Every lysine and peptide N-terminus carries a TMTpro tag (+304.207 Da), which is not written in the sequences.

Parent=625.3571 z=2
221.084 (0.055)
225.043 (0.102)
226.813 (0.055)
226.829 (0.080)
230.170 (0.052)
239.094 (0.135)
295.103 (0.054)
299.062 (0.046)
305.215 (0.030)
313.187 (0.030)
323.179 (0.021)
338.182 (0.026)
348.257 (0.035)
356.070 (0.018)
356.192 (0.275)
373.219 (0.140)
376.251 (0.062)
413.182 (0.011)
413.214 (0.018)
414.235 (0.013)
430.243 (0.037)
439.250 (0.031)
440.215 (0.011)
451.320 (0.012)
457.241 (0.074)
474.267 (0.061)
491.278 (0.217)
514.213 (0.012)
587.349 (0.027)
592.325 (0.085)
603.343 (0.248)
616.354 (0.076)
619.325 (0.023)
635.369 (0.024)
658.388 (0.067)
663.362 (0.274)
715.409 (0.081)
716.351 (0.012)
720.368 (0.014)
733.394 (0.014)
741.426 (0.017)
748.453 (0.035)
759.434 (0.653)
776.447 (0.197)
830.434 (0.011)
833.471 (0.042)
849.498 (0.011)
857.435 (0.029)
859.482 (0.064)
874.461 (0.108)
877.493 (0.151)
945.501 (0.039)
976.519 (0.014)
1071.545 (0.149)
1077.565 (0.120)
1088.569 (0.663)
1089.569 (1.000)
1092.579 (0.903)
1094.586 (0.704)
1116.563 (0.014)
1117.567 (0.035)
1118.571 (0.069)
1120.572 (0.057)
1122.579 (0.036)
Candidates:
  ADTAITPTR	99%
Modified residues: only the fixed ones | Molecular formula: C47[13C]7H93N13[15N]2O18 | Theoretical neutral mass: 1248.6999 Da | Error: -0.2 ppm | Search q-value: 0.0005 | Taxon: Bdellovibrio bacteriovorus | Order not fixed by the main ion series: P7-R9
Marked peaks: 373.219 (y3 +PTR), 474.267 (y4 +T), 587.349 (y5 +I), 658.388 (y6 +A), 759.434 (y7 +T), 874.461 (y8 +D), 376.251 (b1 +A), 491.278 (b2 +D), 592.325 (b3 +T), 663.362 (b4 +A), 776.447 (b5 +I), 877.493 (b6 +T), 356.192 (y3-NH3), 457.241 (y4-NH3), 741.426 (y7-H2O), 857.435 (y8-NH3), 859.482 (b6-H2O), 348.257 (a1), 635.369 (a4), 748.453 (a5), 849.498 (a6), 616.354 (prec-H2O²⁺), 305.215 (tag ion)

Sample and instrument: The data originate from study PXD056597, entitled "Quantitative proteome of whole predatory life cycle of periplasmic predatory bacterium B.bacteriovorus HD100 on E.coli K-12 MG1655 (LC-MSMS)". Sampled organism(s): Bdellovibrio bacteriovorus HD100. Sample conditions: strain: HD100 and K-12 MG1655; material: cell pellet; genotype: wild type; medium: Ca/HEPES buffer. Protease: trypsin. The instrument used was Orbitrap Fusion Lumos.